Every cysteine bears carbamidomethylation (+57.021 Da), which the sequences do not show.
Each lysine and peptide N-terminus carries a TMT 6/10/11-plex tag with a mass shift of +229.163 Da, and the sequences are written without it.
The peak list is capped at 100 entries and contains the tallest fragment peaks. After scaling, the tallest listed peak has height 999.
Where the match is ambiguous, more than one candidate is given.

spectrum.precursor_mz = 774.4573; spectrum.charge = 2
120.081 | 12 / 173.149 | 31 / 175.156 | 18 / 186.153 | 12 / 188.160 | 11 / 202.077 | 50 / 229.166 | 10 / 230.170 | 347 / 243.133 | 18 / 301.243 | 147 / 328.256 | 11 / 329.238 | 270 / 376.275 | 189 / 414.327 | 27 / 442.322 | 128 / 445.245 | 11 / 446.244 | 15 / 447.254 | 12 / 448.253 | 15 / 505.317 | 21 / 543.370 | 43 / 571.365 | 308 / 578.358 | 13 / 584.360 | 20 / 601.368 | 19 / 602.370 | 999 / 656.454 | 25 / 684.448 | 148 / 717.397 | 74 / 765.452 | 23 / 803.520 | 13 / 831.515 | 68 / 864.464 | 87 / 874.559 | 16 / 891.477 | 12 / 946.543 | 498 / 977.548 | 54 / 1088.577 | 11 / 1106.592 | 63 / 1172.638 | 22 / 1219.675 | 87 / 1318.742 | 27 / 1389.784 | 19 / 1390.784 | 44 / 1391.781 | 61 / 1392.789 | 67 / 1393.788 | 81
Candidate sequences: {"VIEIFDPEK": 0.99}
Modified residues: only the fixed ones; Calculated mass: 1546.9012 Da; Explained intensity: 87%; Bond coverage: 8 of 8; From protein: Activator of HSP90 ATPase (EU348_09775, A0A411DM70); Protein positions: 104-112; Precursor neutral mass: 1546.900 Da
Fragment matches: immonium F 120.08 | cleaved tag 230.17 | IE internal 243.13 | a1 301.24 | b1 329.24 | y1 376.28 | a2 414.33 | b2 442.32 | y2 505.32 | a3 543.37 | b3 571.37 | y3-H2O 584.36 | y3 602.37 | a4 656.45 | b4 684.45 | y4 717.40 | precursor-H2O²⁺ 765.45 | a5 803.52 | b5 831.52 | y5 864.46 | b6 946.54 | y6 977.55 | y7-H2O 1088.58 | y7 1106.59 | b8 1172.64 | y8 1219.68

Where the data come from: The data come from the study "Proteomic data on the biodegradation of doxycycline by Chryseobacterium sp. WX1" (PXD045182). The sample is from Chryseobacterium sp. P567. Experimental condition: strain: WX1; material: cells; time: 24 h; medium: doxycycline degradation medium. Proteolysis was carried out with trypsin. Instrument: Orbitrap Exploris 480; fragmentation: HCD.